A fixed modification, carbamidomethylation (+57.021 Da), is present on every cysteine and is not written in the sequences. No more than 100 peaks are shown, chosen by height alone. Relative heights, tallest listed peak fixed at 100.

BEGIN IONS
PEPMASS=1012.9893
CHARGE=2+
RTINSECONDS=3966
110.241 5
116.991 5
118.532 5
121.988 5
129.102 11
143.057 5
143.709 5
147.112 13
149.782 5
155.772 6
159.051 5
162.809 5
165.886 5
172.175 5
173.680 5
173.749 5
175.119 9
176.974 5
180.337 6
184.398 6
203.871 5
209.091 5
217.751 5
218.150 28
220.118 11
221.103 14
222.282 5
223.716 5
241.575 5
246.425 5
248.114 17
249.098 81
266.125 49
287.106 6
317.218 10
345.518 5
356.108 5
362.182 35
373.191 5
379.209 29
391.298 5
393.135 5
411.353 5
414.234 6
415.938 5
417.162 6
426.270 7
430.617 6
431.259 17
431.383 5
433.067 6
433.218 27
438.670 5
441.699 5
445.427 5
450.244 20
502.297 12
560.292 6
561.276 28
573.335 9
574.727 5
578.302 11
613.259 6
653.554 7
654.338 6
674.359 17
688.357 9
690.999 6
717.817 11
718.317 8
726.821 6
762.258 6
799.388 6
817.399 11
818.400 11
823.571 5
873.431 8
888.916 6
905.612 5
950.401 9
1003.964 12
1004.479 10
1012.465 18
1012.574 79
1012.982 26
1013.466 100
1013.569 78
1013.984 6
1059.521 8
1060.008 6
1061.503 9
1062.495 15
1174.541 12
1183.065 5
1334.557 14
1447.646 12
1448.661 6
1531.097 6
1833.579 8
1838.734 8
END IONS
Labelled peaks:
* 147.112 = y1
* 218.150 = y2
* 317.218 = y3
* 431.259 = y4
* 502.297 = y5
* 573.335 = y6
* 688.357 = y7
* 817.399 = y8
* 1059.521 = y10
* 1174.541 = y11
* 1334.557 = y12
* 1447.646 = y13
* 266.125 = b2
* 379.209 = b3
* 450.244 = b4
* 578.302 = b5
* 726.821 = b12 2+
* 129.102 = y1-H2O
* 414.234 = y4-NH3
* 799.388 = y8-H2O
* 248.114 = b2-H2O
* 249.098 = b2-NH3
* 362.182 = b3-NH3
* 433.218 = b4-NH3
* 560.292 = b5-H2O
* 561.276 = b5-NH3
* 674.359 = b6-NH3
* 1061.503 = b9-H2O
* 1062.495 = b9-NH3
* 717.817 = b12-H2O 2+
* 1003.964 = p-H2O 2+
* 1004.479 = p-NH3 2+
* 1012.982 = p 2+
* 426.270 = int. LAQL
* 718.317 = b12-H2O 2+ isotope
* 818.400 = y8 isotope
* 1448.661 = y13 isotope
Top candidate: QHLAQLCDIEEDAANVAK [firm]
Mods: only the fixed ones
Elemental formula: C84H137N25O31S
Backbone bonds with an ion: 15 of 17
Measured neutral mass: 2023.964 Da
Residues whose order the peaks leave open: Q1-H2, I9-E10

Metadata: Source organism: Homo sapiens. Experimental condition: clinical group: histologically normal; time: adult; material: testis; extract: basic reversed-phase peptide fractionation; method: basic reversed-phase fractionation, LTQ Orbitrap Elite; fraction: 01. Proteins were subjected to digestion with trypsin. Peptides were fragmented with HCD.